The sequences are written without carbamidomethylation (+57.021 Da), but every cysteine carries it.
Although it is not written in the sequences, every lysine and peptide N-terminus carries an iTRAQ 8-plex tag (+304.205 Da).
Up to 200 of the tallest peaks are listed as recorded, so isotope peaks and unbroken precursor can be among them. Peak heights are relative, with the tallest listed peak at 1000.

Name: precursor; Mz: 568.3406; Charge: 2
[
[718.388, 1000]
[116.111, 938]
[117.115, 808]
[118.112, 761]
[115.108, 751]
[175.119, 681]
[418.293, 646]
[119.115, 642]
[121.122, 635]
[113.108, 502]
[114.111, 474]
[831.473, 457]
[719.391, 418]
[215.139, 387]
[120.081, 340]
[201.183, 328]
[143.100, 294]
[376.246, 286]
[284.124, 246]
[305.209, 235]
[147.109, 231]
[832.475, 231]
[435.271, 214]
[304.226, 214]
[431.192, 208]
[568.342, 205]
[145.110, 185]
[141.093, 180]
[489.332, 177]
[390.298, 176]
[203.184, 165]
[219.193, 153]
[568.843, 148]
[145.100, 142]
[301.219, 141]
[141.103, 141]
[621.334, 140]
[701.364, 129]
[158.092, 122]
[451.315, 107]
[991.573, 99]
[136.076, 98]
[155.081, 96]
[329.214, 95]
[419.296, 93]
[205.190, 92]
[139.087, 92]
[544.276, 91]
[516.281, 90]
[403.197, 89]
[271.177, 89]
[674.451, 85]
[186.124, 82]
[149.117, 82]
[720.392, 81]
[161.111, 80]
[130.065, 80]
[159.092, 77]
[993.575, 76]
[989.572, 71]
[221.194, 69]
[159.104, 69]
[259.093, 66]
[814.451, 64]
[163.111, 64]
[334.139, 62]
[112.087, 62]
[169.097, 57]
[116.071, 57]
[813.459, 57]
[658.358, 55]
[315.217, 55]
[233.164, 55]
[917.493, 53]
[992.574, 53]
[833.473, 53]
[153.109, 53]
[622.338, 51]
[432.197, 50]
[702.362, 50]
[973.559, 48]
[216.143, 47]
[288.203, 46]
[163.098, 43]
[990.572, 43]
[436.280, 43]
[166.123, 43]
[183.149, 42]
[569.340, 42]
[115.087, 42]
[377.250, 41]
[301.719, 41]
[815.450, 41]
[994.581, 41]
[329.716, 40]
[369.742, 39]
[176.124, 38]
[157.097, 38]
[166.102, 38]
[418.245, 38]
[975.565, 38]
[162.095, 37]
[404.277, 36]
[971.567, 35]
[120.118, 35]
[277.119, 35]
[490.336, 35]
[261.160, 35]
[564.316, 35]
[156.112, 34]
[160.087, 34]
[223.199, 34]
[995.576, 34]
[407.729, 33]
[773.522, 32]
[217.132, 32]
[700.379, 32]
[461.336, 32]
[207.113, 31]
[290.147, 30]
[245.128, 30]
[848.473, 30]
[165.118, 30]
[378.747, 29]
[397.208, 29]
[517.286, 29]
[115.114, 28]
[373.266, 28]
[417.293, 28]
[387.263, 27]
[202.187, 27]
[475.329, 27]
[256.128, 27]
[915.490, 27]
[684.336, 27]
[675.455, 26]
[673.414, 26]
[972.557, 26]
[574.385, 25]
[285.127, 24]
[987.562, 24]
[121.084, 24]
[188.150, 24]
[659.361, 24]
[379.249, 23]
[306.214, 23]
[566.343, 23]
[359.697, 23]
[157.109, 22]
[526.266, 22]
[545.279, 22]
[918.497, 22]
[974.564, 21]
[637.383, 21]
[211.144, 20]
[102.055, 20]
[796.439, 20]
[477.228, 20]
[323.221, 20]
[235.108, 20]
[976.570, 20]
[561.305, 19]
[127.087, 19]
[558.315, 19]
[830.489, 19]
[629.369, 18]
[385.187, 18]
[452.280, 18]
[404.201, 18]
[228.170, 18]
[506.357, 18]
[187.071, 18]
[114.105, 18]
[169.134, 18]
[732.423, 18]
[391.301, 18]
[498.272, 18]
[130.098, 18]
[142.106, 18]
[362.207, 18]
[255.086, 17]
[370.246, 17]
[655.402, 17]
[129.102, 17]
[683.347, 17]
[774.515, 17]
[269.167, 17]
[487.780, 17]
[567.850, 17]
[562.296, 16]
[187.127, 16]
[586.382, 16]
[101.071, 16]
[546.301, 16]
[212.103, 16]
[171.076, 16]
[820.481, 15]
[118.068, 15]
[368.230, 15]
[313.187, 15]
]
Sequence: LPGEFLR
Match probability: 99%
PTMs: only the fixed ones; Precursor error: -3.3 ppm; Matched intensity: 54%; Backbone bonds with an ion: 6 of 6; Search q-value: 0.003; From protein: Uncharacterized AAA domain-containing protein ycf46 (MAE_26800, B0JIK4); Location: 377-383; Residues the ladder does not order: none
Fragment matches: [(175.12, "y(1)"), (288.20, "y(2)"), (435.27, "y(3)"), (564.32, "y(4)"), (621.33, "y(5)"), (718.39, "y(6)"), (359.70, "y(6)^2"), (418.29, "b(1)"), (157.11, "y(1)-18"), (158.09, "y(1)-17"), (271.18, "y(2)-17"), (418.25, "y(3)-17"), (546.30, "y(4)-18"), (700.38, "y(6)-18"), (701.36, "y(6)-17"), (390.30, "a(1)"), (568.34, "parent^2"), (284.12, "internal PGE"), (334.14, "internal GEF"), (431.19, "internal PGEF"), (544.28, "internal PGEFL"), (102.06, "imm E"), (112.09, "imm R-17"), (113.11, "tag reporter"), (114.11, "tag reporter"), (114.11, "tag reporter"), (115.11, "tag reporter"), (115.11, "tag reporter"), (116.11, "tag reporter"), (117.12, "tag reporter"), (118.11, "tag reporter"), (119.12, "tag reporter"), (120.12, "tag reporter"), (121.12, "tag reporter"), (176.12, "y(1)+i"), (285.13, "internal PGE+i"), (391.30, "a(1)+i"), (419.30, "b(1)+i"), (432.20, "internal PGEF+i"), (545.28, "internal PGEFL+i"), (568.84, "parent^2+i"), (569.34, "parent^2+2i"), (622.34, "y(5)+i"), (702.36, "y(6)-17+i"), (719.39, "y(6)+i"), (720.39, "y(6)+2i")]

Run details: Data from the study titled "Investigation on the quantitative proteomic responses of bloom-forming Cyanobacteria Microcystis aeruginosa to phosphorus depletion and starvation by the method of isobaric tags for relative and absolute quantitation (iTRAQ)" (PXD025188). The sample material stems from Microcystis aeruginosa. Cells ground in liquid nitrogen, TCA/acetone precipitation, SDT lysis, FASP trypsin digestion, 8-plex iTRAQ labelling, pooled, SCX fractionation into 15 fractions, C18 nanoLC-MS/MS (60 min) on Q Exactive, positive mode, top-10 HCD. Conditions of this sample: strain: FACHB-905; material: cells; medium: BG-11 with varied phosphorus; time: 7 days; mixed conditions: phosphorus 5.4 mg/L (2 replicates), 0.054 mg/L (3 replicates), 0 mg/L (3 replicates); fraction: SCX fraction 5. Enzyme: trypsin. Fragmentation was carried out by HCD, with Q Exactive HF as the instrument.